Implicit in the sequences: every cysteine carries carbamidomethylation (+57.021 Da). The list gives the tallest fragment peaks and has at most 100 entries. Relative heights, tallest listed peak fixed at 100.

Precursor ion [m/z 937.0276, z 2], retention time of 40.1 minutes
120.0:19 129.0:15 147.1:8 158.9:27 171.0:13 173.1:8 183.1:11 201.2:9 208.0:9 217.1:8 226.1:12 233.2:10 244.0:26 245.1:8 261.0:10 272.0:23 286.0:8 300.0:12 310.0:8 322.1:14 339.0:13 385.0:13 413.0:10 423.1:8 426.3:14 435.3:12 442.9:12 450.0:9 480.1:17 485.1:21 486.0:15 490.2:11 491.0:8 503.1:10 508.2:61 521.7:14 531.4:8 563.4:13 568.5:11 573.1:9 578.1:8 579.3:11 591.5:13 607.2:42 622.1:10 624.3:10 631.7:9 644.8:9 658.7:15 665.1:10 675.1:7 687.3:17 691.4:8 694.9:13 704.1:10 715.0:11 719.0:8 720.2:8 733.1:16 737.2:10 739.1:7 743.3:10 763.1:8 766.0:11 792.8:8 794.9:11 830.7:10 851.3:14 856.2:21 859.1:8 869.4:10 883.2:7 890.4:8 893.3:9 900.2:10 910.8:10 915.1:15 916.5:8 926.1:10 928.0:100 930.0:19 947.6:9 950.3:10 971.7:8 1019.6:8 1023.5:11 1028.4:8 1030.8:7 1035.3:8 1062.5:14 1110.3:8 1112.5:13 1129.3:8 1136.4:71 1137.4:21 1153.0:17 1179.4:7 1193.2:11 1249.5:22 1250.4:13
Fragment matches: 928.0 -> prec-H2O++; 1136.4 -> y10; 508.2 -> b4-NH3; 607.2 -> b5-NH3; 158.9 -> imm. W; 1249.5 -> y11; 1137.4 -> y10 iso1; 129.0 -> y1-H2O; 322.1 -> b3-NH3; 339.0 -> b3; 563.4 -> y5; 1250.4 -> y11 iso1; 226.1 -> b2; 624.3 -> b5; 947.6 -> b8; 208.0 -> b2-H2O; 450.0 -> y4; 147.1 -> y1; 675.1 -> y12++
Leading candidate: QPLWVLPLYSLLSSEK (secure, 99%)
Modified residues: none
Molecular formula: C90H141N19O24
Precursor error: +0.5 ppm
Protein match: Probable ATP-dependent RNA helicase kurz (kz, O46072)
Protein positions: 615-630
Protein's organism: Drosophila melanogaster
Measured neutral mass: 1872.041 Da
Stretches of unproven order: Q1-P2, P7-L8, Y9-L11, S13-E15

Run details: The study's record names Drosophila melanogaster and Homo sapiens. Sample details: strain: S2. Peptides were generated by digestion with trypsin. Measurements were performed with Orbitrap Fusion as the instrument. Low-resolution MS/MS; allow 0.5 m/z on fragment masses.